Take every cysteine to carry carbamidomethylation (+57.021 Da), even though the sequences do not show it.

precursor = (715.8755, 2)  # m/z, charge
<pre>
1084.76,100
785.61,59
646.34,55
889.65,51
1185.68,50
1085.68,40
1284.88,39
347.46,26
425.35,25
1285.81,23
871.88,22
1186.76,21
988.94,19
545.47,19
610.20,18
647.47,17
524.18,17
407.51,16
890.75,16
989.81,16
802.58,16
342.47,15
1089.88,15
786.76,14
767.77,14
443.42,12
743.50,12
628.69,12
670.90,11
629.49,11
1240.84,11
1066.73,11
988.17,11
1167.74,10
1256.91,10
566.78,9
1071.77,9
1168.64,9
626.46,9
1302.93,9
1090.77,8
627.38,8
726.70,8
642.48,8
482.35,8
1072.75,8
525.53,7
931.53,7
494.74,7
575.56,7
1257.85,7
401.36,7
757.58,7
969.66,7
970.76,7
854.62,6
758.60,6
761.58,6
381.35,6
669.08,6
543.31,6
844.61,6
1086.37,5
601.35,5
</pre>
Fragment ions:
ion	m/z
y3	347.46
y6	646.34
y7	802.58
y8	889.65
y9	988.94
y10	1089.88
y10^2	545.47
y11^2	610.20
b3	342.47
b4	443.42
b7	785.61
b9	969.66
b10	1084.76
b11	1185.68
b12	1284.88
y10-H2O	1071.77
b4-H2O	425.35
b5-NH3	525.53
b7-H2O	767.77
b10-H2O	1066.73
b11-H2O	1167.74
a7	757.58
a8	854.62
a12	1256.91
y6 13C	647.47
b7 13C	786.76
y8 13C	890.75
b10 13C	1085.68
y10 13C	1090.77
b11-H2O 13C	1168.64
b11 13C	1186.76
b12 13C	1285.81
Match: [+27.9949]-LAETVSRPSDTVK
Confidence in the match: highly likely
Modifications: formylation on the N-terminus
Elemental formula: C60H103N17O23
Monoisotopic mass: 1429.7413 Da
Precursor mass error: -3.4 ppm
Matched intensity: 72%
Neutral mass: 1429.736 Da
Order taken from the database: L1-A2, P8-S9

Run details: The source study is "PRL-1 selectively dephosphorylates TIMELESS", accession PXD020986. This one is from Drosophila melanogaster. Conditions of this sample: strain: S2; material: cells, immunoprecipitated gel band. Enzyme: trypsin. The fragmentation method was CID, and the measurements were made on LTQ Orbitrap Elite. Expect fragment mass errors of up to 0.5 m/z.